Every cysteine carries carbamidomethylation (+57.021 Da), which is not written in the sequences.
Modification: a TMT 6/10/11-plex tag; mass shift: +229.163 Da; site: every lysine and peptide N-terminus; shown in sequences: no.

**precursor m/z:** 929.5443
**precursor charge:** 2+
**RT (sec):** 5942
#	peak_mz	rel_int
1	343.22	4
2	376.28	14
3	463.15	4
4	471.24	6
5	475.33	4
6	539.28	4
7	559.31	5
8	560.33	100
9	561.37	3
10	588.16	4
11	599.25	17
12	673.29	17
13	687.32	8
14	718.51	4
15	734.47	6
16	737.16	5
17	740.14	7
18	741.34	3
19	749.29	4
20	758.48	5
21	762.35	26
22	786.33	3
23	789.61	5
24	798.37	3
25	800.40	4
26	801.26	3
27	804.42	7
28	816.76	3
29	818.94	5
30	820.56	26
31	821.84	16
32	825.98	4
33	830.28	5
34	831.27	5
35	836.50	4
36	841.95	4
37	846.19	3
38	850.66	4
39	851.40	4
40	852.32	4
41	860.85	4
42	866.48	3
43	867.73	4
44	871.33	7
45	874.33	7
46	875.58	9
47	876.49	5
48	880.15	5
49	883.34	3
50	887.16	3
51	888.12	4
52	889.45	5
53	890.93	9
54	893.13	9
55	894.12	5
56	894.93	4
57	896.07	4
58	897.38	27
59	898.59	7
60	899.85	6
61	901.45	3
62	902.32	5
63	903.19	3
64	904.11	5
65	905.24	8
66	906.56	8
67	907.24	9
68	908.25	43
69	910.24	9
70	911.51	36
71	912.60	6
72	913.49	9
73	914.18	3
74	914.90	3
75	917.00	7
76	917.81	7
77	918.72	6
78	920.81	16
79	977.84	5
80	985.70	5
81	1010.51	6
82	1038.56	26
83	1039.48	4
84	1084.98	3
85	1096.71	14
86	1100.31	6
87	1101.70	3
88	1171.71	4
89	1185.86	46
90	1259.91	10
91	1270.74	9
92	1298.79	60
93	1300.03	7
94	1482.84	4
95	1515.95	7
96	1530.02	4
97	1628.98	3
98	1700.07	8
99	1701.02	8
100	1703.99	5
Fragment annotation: b(1) = 343.22, y(1) = 376.28, b(2) = 471.24, y(3) = 560.33, y(3) 13C = 561.37, b(3) = 599.25, y(4) = 673.29, a(4) = 734.47, b(4) = 762.35, y(5) = 820.56, precursor-H2O^2 = 920.81, b(6) = 1038.56, b(6) 13C = 1039.48, y(7) = 1096.71, b(7) = 1185.86, y(8) = 1259.91, a(8) = 1270.74, b(8) = 1298.79, b(10) = 1482.84, y(10) = 1515.95
Interpretation: LQQYYIFIPSK, probability 0.99
PTMs: only the fixed ones
Precursor error: -3.5 ppm
Share of listed intensity explained: 45%
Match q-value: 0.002
From protein: Probable ATP-dependent RNA helicase DDX47 (DDX47, Q9H0S4)
Protein positions: 238-248

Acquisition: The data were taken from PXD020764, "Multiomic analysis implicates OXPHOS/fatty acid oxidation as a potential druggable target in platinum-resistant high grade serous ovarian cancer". The sample is from Homo sapiens. Cleaved with trypsin. Acquisition details: instrument Orbitrap Fusion, fragmentation CID. Expect fragment mass errors of up to 0.5 m/z.